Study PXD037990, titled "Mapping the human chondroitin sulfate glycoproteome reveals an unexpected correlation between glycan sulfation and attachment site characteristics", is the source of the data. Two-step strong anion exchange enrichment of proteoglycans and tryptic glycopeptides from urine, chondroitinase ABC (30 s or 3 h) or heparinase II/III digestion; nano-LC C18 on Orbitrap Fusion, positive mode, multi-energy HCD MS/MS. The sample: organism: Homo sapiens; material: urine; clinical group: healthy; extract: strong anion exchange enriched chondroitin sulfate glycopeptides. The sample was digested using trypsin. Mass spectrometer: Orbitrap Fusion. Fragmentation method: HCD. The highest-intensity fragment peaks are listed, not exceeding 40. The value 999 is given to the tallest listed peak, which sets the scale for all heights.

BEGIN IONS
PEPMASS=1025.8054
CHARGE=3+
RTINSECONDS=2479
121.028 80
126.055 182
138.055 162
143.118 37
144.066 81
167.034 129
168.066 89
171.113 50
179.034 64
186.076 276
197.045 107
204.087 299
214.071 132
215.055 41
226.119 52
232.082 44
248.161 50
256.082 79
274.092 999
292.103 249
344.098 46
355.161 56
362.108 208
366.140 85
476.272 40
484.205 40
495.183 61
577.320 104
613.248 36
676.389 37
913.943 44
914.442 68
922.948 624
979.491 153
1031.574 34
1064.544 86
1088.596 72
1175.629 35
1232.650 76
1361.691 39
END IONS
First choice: AVLPQEEEGSGGGQLVTEVTK and O-linked sugar of composition HexNAc1Hex1NeuAc2 (+947.323 Da), position not fixed by the fragments
Estimated confidence: strong, 90%
Measured neutral mass: 3074.394 Da
Ion assignments: ox HexNAc fragment (138.055) | a2 (143.118) | ox HexNAc fragment (144.066) | ox HexNAc-2H2O (168.066) | b2 (171.113) | ox HexNAc-H2O (186.076) | ox HexNAc (204.087) | internal PQ (226.119) | y2 (248.161) | ox NeuAc-H2O (274.092) | ox NeuAc (292.103) | internal PQE (355.161) | ox HexHexNAc (366.140) | y4 (476.272) | internal PQEE (484.205) | y5 (577.320) | internal PQEEE (613.248) | y6 (676.389) | y18-H2O++ (913.943) | y18-NH3++ (914.442) | y18++ (922.948) | y19++ (979.491) | y10 (1031.574) | Y0++ (1064.544) | y11 (1088.596) | y12 (1175.629) | y13 (1232.650) | y14 (1361.691)